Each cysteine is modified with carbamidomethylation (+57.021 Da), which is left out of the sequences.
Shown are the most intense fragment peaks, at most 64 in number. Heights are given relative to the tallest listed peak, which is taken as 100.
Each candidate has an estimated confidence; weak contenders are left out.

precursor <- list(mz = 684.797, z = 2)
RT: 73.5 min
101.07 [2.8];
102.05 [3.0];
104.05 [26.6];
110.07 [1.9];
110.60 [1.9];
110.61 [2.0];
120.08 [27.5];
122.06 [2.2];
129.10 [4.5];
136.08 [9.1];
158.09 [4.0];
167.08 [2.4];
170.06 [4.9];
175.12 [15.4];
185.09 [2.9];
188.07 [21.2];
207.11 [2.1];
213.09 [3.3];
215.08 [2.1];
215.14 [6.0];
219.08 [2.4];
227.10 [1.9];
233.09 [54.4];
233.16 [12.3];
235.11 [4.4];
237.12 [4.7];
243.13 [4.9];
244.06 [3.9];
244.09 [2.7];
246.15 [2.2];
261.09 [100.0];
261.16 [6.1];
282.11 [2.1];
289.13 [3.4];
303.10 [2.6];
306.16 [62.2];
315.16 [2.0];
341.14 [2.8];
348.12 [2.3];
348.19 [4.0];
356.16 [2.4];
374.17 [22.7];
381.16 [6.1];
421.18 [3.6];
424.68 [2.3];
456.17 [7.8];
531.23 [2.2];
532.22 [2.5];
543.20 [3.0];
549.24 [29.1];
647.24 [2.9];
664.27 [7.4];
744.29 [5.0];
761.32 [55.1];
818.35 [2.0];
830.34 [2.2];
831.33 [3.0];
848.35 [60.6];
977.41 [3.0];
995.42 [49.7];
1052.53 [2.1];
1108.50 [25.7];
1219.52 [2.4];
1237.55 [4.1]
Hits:
#1 MELFSPDQDMR (prob. 99%)
Chemical formula: C57H89N15O20S2; Share of listed intensity explained: 89%; Cleavages seen: 10 of 10; Organism: Homo sapiens; Neutral mass: 1367.579 Da; Specificity: one end was not made by the enzyme; Order not shown by the fragments: none
Peak assignments: 101.07: Imm-Q, 102.05: Imm-E, 104.05: Imm-M, 120.08: Imm-F, 158.09: y1-NH3, 167.08: int. SP-H2O, 175.12: y1, 185.09: int. SP, 207.11: int. FS-CO, 213.09: int. PD, 215.14: int. EL-CO, 233.09: a2, 233.16: int. LF-CO, 235.11: int. FS, 243.13: int. EL, 244.09: int. DQ, 261.09: b2, 261.16: int. LF, 289.13: y2-NH3, 306.16: y2, 341.14: int. PDQ, 348.19: int. LFS, 356.16: b3-H2O, 374.17: b3, 381.16: y6²⁺, 421.18: y3, 424.68: y7²⁺, 456.17: int. PDQD, 531.23: y4-H2O, 532.22: y4-NH3, 549.24: y4, 647.24: y5-NH3, 664.27: y5, 744.29: y6-NH3, 761.32: y6, 830.34: y7-H2O, 831.33: y7-NH3, 848.35: y7, 977.41: y8-H2O, 995.42: y8, 1108.50: y9, 1237.55: y10

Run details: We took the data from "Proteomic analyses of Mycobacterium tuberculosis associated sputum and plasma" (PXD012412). The study covers Mycobacterium tuberculosis and Homo sapiens. The proteins underwent trypsin digestion. Tandem mass spectra were obtained on Q Exactive by means of HCD fragmentation.